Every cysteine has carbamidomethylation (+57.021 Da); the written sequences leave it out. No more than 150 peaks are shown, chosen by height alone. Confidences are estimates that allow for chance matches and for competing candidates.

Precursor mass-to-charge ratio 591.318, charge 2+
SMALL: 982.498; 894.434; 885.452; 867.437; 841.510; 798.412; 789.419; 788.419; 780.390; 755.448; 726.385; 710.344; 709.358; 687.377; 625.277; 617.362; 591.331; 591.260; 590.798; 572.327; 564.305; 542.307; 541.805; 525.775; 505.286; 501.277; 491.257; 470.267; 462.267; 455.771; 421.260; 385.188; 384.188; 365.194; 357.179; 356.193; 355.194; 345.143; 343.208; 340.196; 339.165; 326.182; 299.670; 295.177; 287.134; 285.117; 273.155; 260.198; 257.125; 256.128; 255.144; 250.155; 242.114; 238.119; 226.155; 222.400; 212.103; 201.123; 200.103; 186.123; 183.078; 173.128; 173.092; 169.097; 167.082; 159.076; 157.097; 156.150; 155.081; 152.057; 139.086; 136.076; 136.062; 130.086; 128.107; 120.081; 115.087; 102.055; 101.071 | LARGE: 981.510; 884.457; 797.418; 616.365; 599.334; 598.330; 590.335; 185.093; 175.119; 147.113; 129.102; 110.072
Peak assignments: 175.119 y1, 343.208 y3, 501.277 y5, 598.330 y6, 299.670 y6++, 726.385 y7, 797.418 y8, 884.457 y9, 981.510 y10, 491.257 y10++, 201.123 b2, 326.182 y3-NH3, 709.358 y7-NH3, 867.437 y9-NH3, 173.128 a2, 157.097 int(PS-CO), 159.076 int(SA), 167.082 int(PS-H2O), 169.097 int(AP), 185.093 int(PS), 200.103 int(AQ), 238.119 int(PSA-H2O), 256.128 int(PSA), 287.134 int(SAQ), 357.179 int(TPSA), 384.188 int(PSAQ), 101.071 imm(Q), 385.188 int(PSAQ) M+1, 599.334 y6 M+1
Proposed peptides: {"VTPSAQPSAPAR": "99%"}
Modified residues: none; Elemental formula: C50H84N16O17; Calculated mass: 1180.6200 Da; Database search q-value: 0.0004; Protein: Uncharacterized protein (NCU04249, Q1K7J1); Precursor neutral mass: 1180.621 Da

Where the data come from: Species sampled: Neurospora crassa. The sample: strain: FGSC 2489; genotype: wild type; medium: Vogel's salts, pre-grown on 2% sucrose; treatment: glucomannodextrins; dose: 2 mM; time: 2 minute. The protein sample was treated with trypsin for digestion. MS/MS acquired on Q Exactive.